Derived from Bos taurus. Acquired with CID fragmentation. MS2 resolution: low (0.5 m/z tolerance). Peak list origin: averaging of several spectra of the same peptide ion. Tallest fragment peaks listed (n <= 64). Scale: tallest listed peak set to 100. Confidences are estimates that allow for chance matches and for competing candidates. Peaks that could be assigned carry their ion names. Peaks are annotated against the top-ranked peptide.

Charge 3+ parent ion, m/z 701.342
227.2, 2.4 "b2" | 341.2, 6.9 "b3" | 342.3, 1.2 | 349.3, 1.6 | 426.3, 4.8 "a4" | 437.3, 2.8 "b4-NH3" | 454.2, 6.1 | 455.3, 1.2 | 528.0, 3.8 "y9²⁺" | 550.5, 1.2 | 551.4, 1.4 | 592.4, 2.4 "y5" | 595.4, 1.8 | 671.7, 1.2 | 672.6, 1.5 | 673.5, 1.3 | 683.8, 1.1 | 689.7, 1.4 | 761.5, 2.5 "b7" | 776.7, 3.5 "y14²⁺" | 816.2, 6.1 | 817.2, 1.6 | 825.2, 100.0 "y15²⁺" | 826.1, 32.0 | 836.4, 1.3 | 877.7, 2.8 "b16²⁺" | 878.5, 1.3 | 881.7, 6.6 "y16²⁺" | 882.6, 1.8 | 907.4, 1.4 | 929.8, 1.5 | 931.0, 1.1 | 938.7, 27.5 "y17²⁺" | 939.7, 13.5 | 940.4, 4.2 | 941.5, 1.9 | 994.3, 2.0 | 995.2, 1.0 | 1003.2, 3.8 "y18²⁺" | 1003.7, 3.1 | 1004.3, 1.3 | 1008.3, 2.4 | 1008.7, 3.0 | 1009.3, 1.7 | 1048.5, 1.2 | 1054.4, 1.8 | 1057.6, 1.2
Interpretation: PENLPPLTADFAEDKDVCK
Confidence: 99%
Molecular formula: C92H144N22O32S; Cleavages seen: 9 of 18; Source protein: Albumin (ALB, P02769); Protein's organism: Bos taurus